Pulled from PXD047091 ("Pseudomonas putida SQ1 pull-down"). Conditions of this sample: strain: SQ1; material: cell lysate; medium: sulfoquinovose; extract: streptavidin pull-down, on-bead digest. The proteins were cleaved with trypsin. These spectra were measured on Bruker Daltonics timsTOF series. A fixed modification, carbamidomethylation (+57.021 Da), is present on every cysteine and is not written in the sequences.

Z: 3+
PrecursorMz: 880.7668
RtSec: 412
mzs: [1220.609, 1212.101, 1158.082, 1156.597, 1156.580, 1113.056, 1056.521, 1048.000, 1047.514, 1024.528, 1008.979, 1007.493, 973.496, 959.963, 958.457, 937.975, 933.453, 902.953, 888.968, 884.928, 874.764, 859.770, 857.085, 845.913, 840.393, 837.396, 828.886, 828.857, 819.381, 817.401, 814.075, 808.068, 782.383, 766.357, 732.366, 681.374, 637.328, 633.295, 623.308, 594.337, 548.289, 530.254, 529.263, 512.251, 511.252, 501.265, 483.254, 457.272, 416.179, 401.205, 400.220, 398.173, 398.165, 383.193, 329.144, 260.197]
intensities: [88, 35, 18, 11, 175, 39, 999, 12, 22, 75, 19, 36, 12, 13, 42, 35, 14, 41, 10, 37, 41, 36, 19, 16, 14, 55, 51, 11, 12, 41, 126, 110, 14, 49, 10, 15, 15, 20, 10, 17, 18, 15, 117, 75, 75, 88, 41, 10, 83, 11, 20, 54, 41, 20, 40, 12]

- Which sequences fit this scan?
  AEQSLPVFIHSHDTAGLAAM[+15.9949]CQLK 99%

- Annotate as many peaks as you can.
  260.197: y(2) | 329.144: b(3) | 398.165: b(4)-H2O | 416.179: b(4) | 501.265: a(5) | 511.252: b(5)-H2O | 529.263: b(5) | 548.289: y(4) | 594.337: internal PVFIH | 681.374: internal PVFIHS | 766.357: y(6) | 814.075: y(22)(3+) | 817.401: b(15)(2+) | 819.381: y(15)-H2O(2+) | 837.396: y(7) | 845.913: b(16)(2+) | 857.085: y(23)(3+) | 874.764: parent-H2O(3+) | 884.928: y(16)(2+) | 933.453: y(8)-NH3 | 937.975: b(18)(2+) | 958.457: y(17)(2+) | 973.496: b(19)(2+) | 1007.493: y(9) | 1024.528: y(19)-CH4SO(2+) | 1047.514: y(19)-H2O(2+) | 1048.000: y(19)-NH3(2+) | 1056.521: y(19)(2+) | 1113.056: y(20)(2+) | 1156.580: y(21)(2+) | 1212.101: y(22)-NH3(2+) | 1220.609: y(22)(2+)